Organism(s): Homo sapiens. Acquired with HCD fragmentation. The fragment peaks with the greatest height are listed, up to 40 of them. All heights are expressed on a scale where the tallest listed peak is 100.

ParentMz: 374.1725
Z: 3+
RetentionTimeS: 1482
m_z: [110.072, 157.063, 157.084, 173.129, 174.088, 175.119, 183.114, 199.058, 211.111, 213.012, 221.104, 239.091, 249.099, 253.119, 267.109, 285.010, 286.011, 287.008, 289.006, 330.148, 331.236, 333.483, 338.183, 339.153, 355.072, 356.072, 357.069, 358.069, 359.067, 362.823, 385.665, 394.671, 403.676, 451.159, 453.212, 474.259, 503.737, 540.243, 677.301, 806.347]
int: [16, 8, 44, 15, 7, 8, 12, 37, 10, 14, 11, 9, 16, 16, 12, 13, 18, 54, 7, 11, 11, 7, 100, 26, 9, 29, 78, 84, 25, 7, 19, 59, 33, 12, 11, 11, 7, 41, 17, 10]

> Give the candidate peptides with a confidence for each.
#1 NSIEHSDYR - near certain, 99%

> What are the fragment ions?
110.072 is imm H | 174.088 is a2 | 175.119 is y1 | 330.148 is y5-H2O(2+) | 338.183 is y2 | 339.153 is y5(2+) | 394.671 is y6-H2O(2+) | 403.676 is y6(2+) | 453.212 is y3 | 503.737 is y8(2+) | 540.243 is y4 | 677.301 is y5 | 806.347 is y6

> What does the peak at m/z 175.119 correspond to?
The annotation at m/z 175.119 is y1, which stands for the last residue (R), charge 1+.

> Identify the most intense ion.
The signal at m/z 338.183 is annotated y2: the last 2 residues (YR), charge 1+.